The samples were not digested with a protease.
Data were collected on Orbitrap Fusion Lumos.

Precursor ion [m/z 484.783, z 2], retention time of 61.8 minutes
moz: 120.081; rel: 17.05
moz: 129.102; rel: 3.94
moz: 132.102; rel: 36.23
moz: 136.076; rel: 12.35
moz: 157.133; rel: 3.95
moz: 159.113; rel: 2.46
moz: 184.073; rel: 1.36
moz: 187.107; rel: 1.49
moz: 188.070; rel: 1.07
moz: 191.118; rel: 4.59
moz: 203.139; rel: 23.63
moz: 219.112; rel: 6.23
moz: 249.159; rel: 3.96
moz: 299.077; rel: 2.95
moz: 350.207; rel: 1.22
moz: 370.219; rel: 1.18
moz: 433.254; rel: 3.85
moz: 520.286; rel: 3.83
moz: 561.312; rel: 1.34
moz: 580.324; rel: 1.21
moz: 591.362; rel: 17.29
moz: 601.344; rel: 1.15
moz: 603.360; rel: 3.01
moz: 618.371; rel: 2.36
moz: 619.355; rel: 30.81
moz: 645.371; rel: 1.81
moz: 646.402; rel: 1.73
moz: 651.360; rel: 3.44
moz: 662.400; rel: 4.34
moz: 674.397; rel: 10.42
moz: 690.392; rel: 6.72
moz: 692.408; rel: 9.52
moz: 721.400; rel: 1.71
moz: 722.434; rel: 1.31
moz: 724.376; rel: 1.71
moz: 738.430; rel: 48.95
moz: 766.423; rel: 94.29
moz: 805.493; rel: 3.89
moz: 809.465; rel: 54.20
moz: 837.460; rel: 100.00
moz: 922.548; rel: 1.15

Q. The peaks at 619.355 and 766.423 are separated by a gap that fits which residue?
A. The gap is 147.068, which matches phenylalanine (F), residue mass 147.068.

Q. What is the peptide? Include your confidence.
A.
* YLRSVFAL (almost certain, 99%)

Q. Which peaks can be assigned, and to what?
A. 837.460 b7, 766.423 b6, 809.465 a7, 738.430 a6, 132.102 y1, 619.355 b5, 203.139 y2, 591.362 a5, 120.081 Imm-F, 136.076 Imm-Y, 674.397 y6-H2O, 692.408 y6, 219.112 internal FA, 191.118 internal FA-CO, 249.159 a2, 805.493 y7, 433.254 b3, 520.286 b4, 159.113 internal SV-CO, 187.107 internal SV, 350.207 y3, 601.344 b5-H2O

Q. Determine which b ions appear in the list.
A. b3, b4, b5, b6 and b7.

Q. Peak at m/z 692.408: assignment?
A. The peak at m/z 692.408 is assigned to y6, which represents the last 6 residues (RSVFAL), charge 1+.

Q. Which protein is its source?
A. Large ribosomal subunit protein eL6 (RPL6, Q02878), residues 270 to 277.